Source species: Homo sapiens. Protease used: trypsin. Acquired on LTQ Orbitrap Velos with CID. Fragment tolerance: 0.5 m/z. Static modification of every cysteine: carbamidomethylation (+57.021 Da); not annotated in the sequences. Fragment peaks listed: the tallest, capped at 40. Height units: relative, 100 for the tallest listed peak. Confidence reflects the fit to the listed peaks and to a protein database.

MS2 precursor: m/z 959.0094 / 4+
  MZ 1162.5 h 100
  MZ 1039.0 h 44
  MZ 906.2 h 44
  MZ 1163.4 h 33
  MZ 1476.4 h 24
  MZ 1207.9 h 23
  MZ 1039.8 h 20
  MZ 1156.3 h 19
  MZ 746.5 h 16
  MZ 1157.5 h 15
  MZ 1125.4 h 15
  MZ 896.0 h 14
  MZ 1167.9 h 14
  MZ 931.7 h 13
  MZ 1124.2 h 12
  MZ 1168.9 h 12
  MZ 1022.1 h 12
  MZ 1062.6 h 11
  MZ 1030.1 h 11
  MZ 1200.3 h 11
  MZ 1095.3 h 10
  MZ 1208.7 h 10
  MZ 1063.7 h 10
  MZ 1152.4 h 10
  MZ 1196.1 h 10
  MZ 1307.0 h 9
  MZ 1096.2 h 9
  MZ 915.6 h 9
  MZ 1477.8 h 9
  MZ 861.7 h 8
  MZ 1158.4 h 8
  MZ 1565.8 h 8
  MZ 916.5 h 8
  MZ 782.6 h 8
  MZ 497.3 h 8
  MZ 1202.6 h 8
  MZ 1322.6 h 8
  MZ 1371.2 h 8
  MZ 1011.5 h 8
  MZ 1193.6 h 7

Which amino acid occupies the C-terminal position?
That is arginine (R).

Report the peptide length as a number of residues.
Number of residues: 34.

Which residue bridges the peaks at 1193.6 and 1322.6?
The residue mass of glutamate (E) is 129.0, which matches the gap of 129.0.

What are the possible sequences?
IVK(+8)PNGEK(+8)PDEFESGISQALLELEMNSDLK(+8)AQLR(+10)
Chance of being right: 99%

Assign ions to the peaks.
y4: 497.3
y7: 861.7
y9: 1062.6
y10: 1193.6
y11: 1322.6
y15++: 896.0
y18++: 1039.0
y20++: 1124.2
y21++: 1167.9
y26++: 1476.4
y31+++: 1162.5
y32+++: 1207.9
b19++: 1022.1
b27-H2O++: 1477.8
y6 or b7: 746.5
y16++ or y8-NH3: 931.7

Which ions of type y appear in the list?
y4, y7, y9, y10, y11, y15, y18, y20, y21, y26, y31 and y32.

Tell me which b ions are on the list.
b19.